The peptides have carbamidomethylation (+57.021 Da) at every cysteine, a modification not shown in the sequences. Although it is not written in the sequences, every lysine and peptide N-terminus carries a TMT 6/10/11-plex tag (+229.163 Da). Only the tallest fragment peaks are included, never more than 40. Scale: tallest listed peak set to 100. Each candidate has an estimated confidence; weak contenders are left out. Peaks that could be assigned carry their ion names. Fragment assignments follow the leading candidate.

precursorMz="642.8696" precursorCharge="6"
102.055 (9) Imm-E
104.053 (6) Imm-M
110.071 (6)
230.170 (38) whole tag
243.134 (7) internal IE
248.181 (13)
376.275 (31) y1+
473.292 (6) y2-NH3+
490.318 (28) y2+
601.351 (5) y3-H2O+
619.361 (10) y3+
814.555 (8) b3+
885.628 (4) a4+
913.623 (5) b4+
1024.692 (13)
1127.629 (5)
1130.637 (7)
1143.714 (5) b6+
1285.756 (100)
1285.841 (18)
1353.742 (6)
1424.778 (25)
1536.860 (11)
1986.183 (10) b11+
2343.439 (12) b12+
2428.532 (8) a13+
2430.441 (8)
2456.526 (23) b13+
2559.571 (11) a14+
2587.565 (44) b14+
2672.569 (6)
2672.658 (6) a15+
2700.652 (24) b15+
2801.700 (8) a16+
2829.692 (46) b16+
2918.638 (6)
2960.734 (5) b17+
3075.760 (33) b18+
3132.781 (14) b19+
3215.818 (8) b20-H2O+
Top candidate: KLNVTEQEKIDKLMIEMDGTENK
Assignment confidence: 99%
Mods: only the fixed ones; Formula: C154[13C]20H296N35[15N]5O51S2; Precursor mass error: -0.6 ppm; Explained intensity: 65%; Bond coverage: 15 of 22; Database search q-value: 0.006; Protein: Alpha-enolase (ENO1, P06733); Residues: 81-103

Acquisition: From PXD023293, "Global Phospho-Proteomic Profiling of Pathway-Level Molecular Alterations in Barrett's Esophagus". The sample derives from Homo sapiens. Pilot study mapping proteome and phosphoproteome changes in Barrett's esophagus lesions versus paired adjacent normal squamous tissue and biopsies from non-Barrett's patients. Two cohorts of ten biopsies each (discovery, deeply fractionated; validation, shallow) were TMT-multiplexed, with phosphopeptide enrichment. Sample conditions: material: esophageal biopsy; multiplexed: Barrett's esophagus, paired adjacent normal and non-Barrett's control biopsies. The digestion used trypsin. Spectrometer: Q Exactive HF-X. Note that fragments of known charge are reported as if singly charged.